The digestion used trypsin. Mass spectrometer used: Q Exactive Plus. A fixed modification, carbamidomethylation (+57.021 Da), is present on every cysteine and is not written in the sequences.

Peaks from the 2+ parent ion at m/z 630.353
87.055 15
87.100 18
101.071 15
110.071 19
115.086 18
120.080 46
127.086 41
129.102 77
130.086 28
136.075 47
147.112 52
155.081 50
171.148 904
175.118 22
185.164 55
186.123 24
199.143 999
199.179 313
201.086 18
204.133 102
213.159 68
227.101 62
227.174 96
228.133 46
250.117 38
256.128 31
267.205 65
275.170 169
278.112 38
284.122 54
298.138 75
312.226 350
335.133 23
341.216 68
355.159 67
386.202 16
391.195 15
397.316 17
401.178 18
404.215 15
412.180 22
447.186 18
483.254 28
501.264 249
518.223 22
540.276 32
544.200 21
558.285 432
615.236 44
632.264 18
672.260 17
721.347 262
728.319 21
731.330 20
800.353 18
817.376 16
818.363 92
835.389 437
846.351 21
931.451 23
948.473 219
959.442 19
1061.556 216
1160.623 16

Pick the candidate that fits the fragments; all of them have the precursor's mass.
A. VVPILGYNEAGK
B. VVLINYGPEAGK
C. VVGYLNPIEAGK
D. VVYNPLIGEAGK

Candidate B. Matched b and y fragment ions: 7 for A, 13 for B, 7 for C and 7 for D.

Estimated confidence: secure, 99%
Annotated peaks: y1 +K (147.112) | y2 +G (204.133) | y3 +A (275.170) | y4 +E (404.215) | y5 +P (501.264) | y6 +G (558.285) | y7 +Y (721.347) | y8 +N (835.389) | y9 +I (948.473) | y10 +L (1061.556) | y11 +V (1160.623) | b2 +VV (199.143) | b3 +L (312.226) | y1-H2O (129.102) | y1-NH3 (130.086) | y2-H2O (186.123) | y4-H2O (386.202) | y5-H2O (483.254) | y6-H2O (540.276) | y8-H2O (817.376) | y8-NH3 (818.363) | y9-NH3 (931.451) | a2 (171.148) | int. GP-CO (127.086) | int. GP (155.081) | int. VL-CO (185.164) | int. LI-CO (199.179) | int. EA (201.086) | int. VL (213.159) | int. PE (227.101) | int. LI (227.174) | int. IN (228.133) | int. NY-CO (250.117) | int. NY (278.112) | int. GPE (284.122) | int. PEA (298.138) | int. NYG (335.133) | int. LIN (341.216) | int. GPEA (355.159) | int. INY (391.195) | int. YGPE (447.186) | imm(N) (87.055) | imm(Y) (136.075)